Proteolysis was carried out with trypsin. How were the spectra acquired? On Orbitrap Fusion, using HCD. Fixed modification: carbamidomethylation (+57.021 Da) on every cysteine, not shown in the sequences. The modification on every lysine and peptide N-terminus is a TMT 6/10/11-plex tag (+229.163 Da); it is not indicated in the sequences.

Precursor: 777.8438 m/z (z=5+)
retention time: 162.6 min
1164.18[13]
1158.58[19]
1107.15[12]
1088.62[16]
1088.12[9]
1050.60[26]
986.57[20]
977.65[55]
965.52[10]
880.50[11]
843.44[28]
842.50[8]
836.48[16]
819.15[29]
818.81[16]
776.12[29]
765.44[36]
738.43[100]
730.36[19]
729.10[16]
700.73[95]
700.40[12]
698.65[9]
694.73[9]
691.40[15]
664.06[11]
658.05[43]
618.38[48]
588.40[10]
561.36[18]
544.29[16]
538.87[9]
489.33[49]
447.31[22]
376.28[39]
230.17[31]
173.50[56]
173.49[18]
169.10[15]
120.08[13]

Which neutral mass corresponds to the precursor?
Take the m/z, subtract 1.00728, multiply what remains by 5, and you get 3884.183 Da.

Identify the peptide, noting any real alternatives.
KEQTPGKGTLEDQIIQANPALEAFGNAK
How sure: confident, 99%

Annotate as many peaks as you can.
b14^3+ (738.43), b13^3+ (700.73), y4 (618.38), b12^3+ (658.05), y1 (376.28), y5 (765.44), whole tag (230.17), b15^3+ (776.12), b16^3+ 13C (819.15), b13^2+ (1050.60), y2 (447.31), b12^2+ (986.57), y3 (561.36), b16^3+ (818.81), y6 (836.48), int. PA (169.10), immonium F (120.08), b14^2+ (1107.15), b18^3+ (880.50), y7 (965.52), b17^3+ (842.50)

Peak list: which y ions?
y1, y2, y3, y4, y5, y6 and y7.